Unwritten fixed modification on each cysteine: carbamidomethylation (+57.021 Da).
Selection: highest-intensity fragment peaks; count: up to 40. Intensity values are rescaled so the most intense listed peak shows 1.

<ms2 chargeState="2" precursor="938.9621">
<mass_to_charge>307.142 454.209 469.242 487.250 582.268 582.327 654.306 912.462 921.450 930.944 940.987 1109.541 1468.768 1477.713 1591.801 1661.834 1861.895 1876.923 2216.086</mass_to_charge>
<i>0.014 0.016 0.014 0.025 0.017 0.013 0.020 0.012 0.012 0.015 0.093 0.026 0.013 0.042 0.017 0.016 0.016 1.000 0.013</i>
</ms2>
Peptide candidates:
- NTAISISDHTALAQFCK	good
Modified residues: only the fixed ones
Calculated mass: 1875.9149 Da
Precursor error: -2.8 ppm
Backbone bonds with an ion: 6 of 16
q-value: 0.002
From protein: Trifunctional purine biosynthetic protein adenosine-3 (GART, P22102)
Stretches of unproven order: N1-T2, A3-I4, I6-A13, C16-K17
Ion assignments:
1876.923 parent
1477.713 y13
487.250 b5
582.268 y4
454.209 y3
1661.834 y15
469.242 b5-H2O
307.142 y2
582.327 b6-H2O
921.450 b9-H2O

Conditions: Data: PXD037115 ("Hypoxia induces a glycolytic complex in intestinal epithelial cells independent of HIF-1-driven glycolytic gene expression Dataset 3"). This sample is of Homo sapiens origin. Sample conditions: strain: Caco-2; material: cells. Enzyme used for proteolysis: trypsin. Analysis was carried out on Q Exactive. Charge deconvolution was applied to those fragments whose charge was readable.